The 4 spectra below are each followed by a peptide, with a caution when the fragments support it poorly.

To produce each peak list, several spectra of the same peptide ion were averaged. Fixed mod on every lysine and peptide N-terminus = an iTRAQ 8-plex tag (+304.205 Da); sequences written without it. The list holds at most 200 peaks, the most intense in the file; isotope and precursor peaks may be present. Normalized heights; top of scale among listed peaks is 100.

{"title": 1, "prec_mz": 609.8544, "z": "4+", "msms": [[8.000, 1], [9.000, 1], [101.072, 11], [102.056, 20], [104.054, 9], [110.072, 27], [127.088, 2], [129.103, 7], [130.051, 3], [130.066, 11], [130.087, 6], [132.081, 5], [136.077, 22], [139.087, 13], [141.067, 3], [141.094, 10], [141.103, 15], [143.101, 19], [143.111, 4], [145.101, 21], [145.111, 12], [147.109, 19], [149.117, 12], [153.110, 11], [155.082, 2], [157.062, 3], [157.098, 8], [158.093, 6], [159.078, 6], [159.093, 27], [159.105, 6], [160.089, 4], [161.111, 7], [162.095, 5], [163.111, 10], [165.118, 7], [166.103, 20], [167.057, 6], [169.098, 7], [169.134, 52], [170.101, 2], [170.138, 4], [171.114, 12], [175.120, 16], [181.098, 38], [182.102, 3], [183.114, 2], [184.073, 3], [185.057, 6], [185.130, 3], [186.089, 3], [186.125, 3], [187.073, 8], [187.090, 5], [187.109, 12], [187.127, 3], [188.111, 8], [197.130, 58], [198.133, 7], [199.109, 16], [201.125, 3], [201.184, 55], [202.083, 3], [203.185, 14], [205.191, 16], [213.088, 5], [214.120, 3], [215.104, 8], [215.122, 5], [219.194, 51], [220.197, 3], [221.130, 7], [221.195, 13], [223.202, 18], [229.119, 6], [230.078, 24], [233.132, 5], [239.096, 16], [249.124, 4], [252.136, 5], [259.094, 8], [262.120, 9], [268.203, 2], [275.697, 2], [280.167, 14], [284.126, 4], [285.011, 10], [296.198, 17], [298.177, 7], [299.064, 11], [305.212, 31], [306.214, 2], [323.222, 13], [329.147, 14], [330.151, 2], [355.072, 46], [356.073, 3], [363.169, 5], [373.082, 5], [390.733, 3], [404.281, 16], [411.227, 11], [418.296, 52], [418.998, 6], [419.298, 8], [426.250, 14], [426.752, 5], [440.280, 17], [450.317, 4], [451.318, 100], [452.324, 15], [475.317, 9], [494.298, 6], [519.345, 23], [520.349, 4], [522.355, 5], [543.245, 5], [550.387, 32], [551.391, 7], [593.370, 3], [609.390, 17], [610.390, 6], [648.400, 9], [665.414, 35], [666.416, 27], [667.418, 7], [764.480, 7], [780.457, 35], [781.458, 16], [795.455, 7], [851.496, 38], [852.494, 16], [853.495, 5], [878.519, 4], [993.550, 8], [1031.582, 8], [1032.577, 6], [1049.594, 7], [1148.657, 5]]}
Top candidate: ITFNAPTVPVVN(deam)NVDVK
Reliability: 80%
Not ruled out: ITFNAPTVPVVNN(deam)VDVK 20%
Peak labels for the first candidate: y1 451.318; b1 418.296; b5 851.496; b4 780.457; y3 665.414; y2 550.387; cleaved tag 305.212; y3 13C 666.416; b2 519.345; int VPV 296.198; b5 13C 852.494; b4 13C 781.458; y1 13C 452.324; int VN(deam)N 329.147; int PTV-H2O 280.167; int PVVN(deam) 411.227; b3-H2O 648.400; b1 13C 419.298; b7-H2O 1031.582; y6 993.550; y2 13C 551.391; y3 13C2 667.418; int PTV 298.177; b7 1049.594; y4 764.480; b7-H2O 13C 1032.577; int PTVPV 494.298; b8 1148.657; b5 13C2 853.495; int TFN 363.169; y5 878.519; b2 13C 520.349; int PTVPVV 593.370; cleaved tag 13C 306.214; int VN(deam)N 13C 330.151; y2(2+) 275.697

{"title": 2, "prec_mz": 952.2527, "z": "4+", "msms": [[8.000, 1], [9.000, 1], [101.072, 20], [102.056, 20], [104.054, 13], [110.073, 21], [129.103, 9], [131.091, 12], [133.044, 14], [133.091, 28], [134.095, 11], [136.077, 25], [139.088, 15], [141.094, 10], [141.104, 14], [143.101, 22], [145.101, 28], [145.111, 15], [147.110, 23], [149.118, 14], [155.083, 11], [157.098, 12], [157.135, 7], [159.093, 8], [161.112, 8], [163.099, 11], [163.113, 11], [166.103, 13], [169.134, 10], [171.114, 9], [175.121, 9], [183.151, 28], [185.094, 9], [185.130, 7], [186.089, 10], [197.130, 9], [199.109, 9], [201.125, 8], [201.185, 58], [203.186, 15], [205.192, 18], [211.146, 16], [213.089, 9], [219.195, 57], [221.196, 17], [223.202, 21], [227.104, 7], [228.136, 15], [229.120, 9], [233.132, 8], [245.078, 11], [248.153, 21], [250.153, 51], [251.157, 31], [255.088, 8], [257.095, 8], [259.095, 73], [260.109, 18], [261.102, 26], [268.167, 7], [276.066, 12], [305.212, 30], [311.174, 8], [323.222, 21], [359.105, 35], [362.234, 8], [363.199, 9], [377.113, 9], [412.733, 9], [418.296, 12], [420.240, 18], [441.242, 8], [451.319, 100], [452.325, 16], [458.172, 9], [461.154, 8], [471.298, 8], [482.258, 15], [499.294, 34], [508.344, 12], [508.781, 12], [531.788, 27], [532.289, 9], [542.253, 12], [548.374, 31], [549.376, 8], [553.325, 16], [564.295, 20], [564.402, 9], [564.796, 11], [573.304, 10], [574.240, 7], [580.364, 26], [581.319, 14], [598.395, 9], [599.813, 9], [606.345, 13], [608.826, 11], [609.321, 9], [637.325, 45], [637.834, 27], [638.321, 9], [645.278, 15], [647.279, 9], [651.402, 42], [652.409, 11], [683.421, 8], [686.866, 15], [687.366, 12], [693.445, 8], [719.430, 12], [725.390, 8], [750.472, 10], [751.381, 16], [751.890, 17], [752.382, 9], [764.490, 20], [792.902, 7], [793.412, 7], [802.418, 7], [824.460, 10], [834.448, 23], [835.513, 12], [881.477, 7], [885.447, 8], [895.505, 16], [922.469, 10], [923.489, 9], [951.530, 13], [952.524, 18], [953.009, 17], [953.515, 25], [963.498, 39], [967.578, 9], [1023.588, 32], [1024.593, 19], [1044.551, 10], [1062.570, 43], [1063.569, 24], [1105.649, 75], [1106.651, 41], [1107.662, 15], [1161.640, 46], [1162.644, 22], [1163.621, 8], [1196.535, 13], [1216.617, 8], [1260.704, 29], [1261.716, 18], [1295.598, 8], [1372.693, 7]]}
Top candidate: GHPEVGYTAGVETTTGPLGQGIAN(deam)AVGMAIAEK
Reliability: 90%
Chemical formula: C152[13C]14H269N43[15N]2O54S
Order not fixed by the main ion series: P3-E4, T13-V26, G27-M28
Peak labels: y1 451.319; y8-NH3 1105.649; b2(2+) 250.153; b10(2+) 637.325; y3 651.402; y8-NH3 13C 1106.651; b2 499.294; y7 1023.588; cleaved tag 305.212; b10(2+) 13C 637.834; y2 580.364; imm. Y 136.077; imm. H 110.073; imm. E 102.056; b8-H2O(2+) 564.295; y4 764.490; imm. Q 101.072; y7 13C 1024.593; int GMA 260.109; b12(2+) 13C 751.890; b12(2+) 751.381; y8-NH3(2+) 553.325; y1 13C 452.325; int AGV 228.136; y8-NH3 13C2 1107.662; b11(2+) 686.866; imm. M 104.054; b11(2+) 13C 687.366; y5 835.513; b8-H2O(2+) 13C 564.796; y3 13C 652.409; b9(2+) 608.826; b7 1044.551; b8(2+) 573.304; b16-H2O(2+) 922.469; b5 824.460; b4(2+) 363.199; b9-H2O(2+) 599.813; b12(2+) 13C2 752.382; b9(2+) 13C 609.321; b5(2+) 412.733; b6(2+) 441.242; b1 362.234; b9 1216.617; a2 471.298; b4 725.390; int GPL 268.167; b6 881.477; b13-H2O(2+) 792.902; b13-H2O(2+) 13C 793.412

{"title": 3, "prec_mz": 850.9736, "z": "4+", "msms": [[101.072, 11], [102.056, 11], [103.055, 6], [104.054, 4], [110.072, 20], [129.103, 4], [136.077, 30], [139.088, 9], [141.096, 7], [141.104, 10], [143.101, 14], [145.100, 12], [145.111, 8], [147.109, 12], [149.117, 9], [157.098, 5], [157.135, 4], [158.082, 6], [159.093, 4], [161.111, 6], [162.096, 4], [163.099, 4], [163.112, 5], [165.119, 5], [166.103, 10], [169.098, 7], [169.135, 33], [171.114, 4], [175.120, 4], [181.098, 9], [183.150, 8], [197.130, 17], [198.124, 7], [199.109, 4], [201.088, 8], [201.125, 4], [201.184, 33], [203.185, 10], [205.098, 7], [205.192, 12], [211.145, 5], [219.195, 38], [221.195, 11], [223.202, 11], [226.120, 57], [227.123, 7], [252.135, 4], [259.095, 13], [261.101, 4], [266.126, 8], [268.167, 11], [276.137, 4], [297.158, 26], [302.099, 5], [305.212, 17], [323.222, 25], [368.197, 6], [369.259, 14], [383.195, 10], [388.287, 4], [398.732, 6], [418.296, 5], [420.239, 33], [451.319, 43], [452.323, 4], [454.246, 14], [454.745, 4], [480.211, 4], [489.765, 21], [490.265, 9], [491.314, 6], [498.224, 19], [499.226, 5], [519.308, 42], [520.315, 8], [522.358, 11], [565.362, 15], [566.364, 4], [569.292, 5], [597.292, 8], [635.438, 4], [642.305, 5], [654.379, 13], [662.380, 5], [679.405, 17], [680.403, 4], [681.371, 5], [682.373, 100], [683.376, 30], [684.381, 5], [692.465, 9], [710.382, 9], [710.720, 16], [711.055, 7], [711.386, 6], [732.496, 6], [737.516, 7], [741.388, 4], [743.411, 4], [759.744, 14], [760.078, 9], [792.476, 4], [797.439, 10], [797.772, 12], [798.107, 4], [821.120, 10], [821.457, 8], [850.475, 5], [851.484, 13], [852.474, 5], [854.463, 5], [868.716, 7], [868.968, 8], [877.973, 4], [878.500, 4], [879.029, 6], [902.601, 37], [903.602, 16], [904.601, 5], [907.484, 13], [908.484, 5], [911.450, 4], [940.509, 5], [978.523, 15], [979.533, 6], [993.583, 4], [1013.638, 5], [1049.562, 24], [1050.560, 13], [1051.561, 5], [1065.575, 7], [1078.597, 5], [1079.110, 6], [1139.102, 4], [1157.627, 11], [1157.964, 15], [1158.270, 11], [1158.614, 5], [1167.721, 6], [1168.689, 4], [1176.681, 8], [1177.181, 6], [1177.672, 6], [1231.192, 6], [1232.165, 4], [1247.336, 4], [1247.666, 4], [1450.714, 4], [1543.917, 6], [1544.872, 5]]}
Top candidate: DVYPQAAPVADDVLVTFQHQPIGLAK
Reliability: 99%
Chemical formula: C142[13C]14H246N38[15N]2O44
Order not fixed by the main ion series: P4-Q5, P8-V9, A10-V15, T16-Q18, H19-Q20, P21-I22
Peak labels: b3 682.373; y1 451.319; b2 519.308; y6 902.601; b1 420.239; imm. Y 136.077; b3 13C 683.376; int PQA 297.158; b7 1049.562; imm. H 110.072; int PVADD 498.224; cleaved tag 305.212; y6 13C 903.602; b6 978.523; a3 654.379; b7 13C 1050.560; b5 907.484; imm. Q 101.072; int APV 268.167; y2 522.358; int PVAD 383.195; y4 692.465; b2 13C 520.315; int PVADDV 597.292; y19(2+) 1176.681; b6 13C 979.533; y8 1167.721; y19(2+) 13C 1177.181; y17(2+) 13C 1079.110; int PQAA 368.197; y11 1543.917; y19(2+) 13C2 1177.672; a2 491.314; y17(2+) 1078.597; b3 13C2 684.381; int PVADD 13C 499.226; b5 13C 908.484; y7-NH3 1013.638; int ADD 302.099; b7 13C2 1051.561; y6 13C2 904.601; y3 635.438; y1 13C 452.323

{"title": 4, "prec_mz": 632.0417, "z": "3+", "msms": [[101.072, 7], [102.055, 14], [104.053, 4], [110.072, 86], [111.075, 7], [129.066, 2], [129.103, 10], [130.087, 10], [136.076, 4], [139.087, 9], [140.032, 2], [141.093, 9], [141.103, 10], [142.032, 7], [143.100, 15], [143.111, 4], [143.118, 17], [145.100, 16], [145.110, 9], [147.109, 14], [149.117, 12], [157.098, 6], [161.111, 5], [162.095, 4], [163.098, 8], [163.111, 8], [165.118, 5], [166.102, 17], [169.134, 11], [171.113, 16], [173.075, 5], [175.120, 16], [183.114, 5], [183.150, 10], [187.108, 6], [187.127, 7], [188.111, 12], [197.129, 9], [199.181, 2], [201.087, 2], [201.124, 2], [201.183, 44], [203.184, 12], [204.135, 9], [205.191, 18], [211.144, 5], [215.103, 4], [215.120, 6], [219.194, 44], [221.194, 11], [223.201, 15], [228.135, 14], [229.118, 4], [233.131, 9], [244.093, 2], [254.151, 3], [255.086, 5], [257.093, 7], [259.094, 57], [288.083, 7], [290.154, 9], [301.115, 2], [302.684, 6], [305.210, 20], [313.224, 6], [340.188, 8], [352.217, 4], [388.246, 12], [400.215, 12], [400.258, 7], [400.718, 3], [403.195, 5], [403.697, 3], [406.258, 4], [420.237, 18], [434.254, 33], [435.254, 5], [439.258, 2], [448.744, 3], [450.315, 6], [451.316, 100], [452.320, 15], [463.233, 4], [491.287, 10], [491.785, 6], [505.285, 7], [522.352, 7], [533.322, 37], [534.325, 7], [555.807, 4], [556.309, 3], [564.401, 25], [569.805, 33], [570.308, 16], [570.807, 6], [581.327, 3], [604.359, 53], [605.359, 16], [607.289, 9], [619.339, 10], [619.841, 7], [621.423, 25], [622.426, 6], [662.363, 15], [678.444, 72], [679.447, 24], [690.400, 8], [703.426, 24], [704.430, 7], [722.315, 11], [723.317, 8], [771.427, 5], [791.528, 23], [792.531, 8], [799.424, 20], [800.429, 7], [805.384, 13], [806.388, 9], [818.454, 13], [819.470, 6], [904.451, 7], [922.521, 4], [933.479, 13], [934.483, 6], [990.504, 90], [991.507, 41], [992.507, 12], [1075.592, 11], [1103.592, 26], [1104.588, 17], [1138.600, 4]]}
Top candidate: EVAVDDGILGGLK
Reliability: 99%
Chemical formula: C70[13C]14H144N20[15N]2O26
Order not fixed by the main ion series: none
Peak labels: y1 451.316; b7 990.504; y4 678.444; b3 604.359; b7 13C 991.507; b2 533.322; b1 434.254; b8 1103.592; y2 564.401; y3 621.423; y4 13C 679.447; b4 703.426; y5 791.528; cleaved tag 305.210; b8 13C 1104.588; b3 13C 605.359; y1 13C 452.320; int LGG 228.135; imm. E 102.055; b5 818.454; b6 933.479; b7 13C2 992.507; a8 1075.592; y5 13C 792.531; b2 13C 534.325; int DDG 288.083; b4 13C 704.430; y3 13C 622.426; b5 13C 819.470; b6 13C 934.483; b1 13C 435.254; a1 406.258

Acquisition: Material from Escherichia coli was analysed. Fragmented using HCD.